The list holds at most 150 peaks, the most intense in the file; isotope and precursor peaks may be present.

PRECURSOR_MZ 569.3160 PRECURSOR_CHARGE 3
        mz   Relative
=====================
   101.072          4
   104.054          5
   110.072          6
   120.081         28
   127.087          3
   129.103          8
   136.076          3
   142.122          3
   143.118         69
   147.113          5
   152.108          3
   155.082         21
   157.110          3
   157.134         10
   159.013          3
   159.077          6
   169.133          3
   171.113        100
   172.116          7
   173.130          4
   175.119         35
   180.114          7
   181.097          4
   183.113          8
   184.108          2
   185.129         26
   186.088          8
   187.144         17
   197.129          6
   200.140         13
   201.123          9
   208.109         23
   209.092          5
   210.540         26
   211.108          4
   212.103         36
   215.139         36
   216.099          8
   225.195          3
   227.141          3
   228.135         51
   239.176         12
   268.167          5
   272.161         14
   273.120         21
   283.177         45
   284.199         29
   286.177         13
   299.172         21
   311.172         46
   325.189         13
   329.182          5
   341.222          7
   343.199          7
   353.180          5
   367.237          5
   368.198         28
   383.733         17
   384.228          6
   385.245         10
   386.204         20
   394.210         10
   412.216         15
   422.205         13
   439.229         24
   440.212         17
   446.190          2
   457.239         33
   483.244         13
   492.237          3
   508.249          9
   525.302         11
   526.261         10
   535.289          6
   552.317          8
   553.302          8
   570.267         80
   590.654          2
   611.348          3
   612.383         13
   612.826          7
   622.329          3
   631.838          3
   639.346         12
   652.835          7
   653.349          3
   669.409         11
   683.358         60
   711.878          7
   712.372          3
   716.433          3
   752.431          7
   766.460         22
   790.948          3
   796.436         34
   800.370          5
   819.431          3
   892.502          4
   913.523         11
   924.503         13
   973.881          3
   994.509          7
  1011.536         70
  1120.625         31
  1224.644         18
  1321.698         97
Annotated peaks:
* 175.12 = y1
* 483.24 = y4
* 683.36 = y6
* 796.44 = y7
* 924.50 = y8
* 1011.54 = y9
* 1224.64 = y12
* 612.83 = y12^2
* 1321.70 = y13
* 711.88 = y14^2
* 171.11 = b2
* 284.20 = b3
* 385.25 = b4
* 157.11 = y1-18
* 994.51 = y9-17
* 652.84 = y13-17^2
* 367.24 = b4-18
* 143.12 = a2
* 212.10 = int. PGG
* 268.17 = int. ALT-18
* 286.18 = int. ALT
* 311.17 = int. PGGV
* 329.18 = int. SQL
* 526.26 = int. PGGVSQ
* 101.07 = imm(Q)
* 110.07 = imm(H)
* 172.12 = b2 isotope
Matches:
* VALTPGGVSQLISNGHR [confident]
PTMs: none | Theoretical neutral mass: 1704.9271 Da | Precursor mass error: -0.6 ppm | Explained intensity: 43% | Bond coverage: 10 of 16 | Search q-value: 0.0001 | Protein's organism: Bacillus subtilis | Order not fixed by the main ion series: V1-A2, G6-V8, I12-S13, N14-H16

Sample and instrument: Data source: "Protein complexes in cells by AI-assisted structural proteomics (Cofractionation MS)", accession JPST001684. The biological source of the sample is Bacillus subtilis subsp. subtilis str. 168. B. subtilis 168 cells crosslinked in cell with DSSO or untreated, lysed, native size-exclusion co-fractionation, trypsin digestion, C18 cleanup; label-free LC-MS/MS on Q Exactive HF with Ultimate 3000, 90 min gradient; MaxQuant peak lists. Experimental condition: strain: 168. Proteins were digested with trypsin.